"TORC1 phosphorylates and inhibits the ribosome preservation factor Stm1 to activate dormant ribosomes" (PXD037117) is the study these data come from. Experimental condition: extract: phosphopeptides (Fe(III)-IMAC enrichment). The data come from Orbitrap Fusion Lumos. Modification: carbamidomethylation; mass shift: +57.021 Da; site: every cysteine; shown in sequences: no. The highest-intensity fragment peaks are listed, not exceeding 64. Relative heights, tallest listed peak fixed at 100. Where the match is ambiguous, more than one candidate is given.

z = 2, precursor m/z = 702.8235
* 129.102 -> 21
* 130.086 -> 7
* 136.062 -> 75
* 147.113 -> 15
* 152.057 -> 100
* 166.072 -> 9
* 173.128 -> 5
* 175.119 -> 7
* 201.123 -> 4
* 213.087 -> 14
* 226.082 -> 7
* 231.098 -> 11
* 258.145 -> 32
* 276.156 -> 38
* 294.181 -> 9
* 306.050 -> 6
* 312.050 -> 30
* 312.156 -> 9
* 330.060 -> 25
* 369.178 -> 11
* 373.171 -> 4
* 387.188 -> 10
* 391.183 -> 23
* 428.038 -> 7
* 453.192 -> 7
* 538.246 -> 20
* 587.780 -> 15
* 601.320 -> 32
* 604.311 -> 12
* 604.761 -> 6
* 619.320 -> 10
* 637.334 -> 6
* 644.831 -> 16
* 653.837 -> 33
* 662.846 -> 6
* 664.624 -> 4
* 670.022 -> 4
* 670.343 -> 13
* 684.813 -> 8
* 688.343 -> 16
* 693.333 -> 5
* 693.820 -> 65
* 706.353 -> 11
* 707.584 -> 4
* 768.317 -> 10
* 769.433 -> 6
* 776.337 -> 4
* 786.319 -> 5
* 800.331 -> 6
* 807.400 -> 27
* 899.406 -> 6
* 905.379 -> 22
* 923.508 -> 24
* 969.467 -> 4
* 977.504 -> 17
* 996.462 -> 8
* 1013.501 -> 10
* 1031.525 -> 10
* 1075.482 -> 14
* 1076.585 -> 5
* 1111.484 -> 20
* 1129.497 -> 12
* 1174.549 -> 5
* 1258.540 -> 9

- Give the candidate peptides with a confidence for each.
  ETVGIHS(ph)PIDEK (99%)

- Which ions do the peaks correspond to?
  129.102 -> y1-H2O, 130.086 -> y1-NH3, 147.113 -> y1, 173.128 -> int(TV-CO), 201.123 -> int(TV), 213.087 -> b2-H2O, 231.098 -> b2, 258.145 -> y2-H2O, 276.156 -> y2, 312.156 -> b3-H2O, 369.178 -> b4-H2O, 373.171 -> y3-H2O, 387.188 -> b4, 391.183 -> y3, 453.192 -> y7^2, 538.246 -> y9^2, 587.780 -> y10^2, 601.320 -> y5, 619.320 -> b6-H2O, 637.334 -> b6, 653.837 -> p-H3PO4^2, 670.343 -> y6-H3PO4, 693.820 -> p-H2O^2, 706.353 -> b7-H3PO4, 768.317 -> y6, 786.319 -> b7-H2O, 807.400 -> y7-H3PO4, 905.379 -> y7, 977.504 -> y9-H3PO4, 996.462 -> b9-H2O, 1031.525 -> b10-H3PO4, 1075.482 -> y9, 1076.585 -> y10-H3PO4, 1111.484 -> b10-H2O, 1129.497 -> b10, 1174.549 -> y10, 1258.540 -> b11

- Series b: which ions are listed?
  b2, b4, b6, b10 and b11.

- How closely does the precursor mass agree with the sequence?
  That is an error of -0.7 ppm, since the calculated m/z is 702.8240.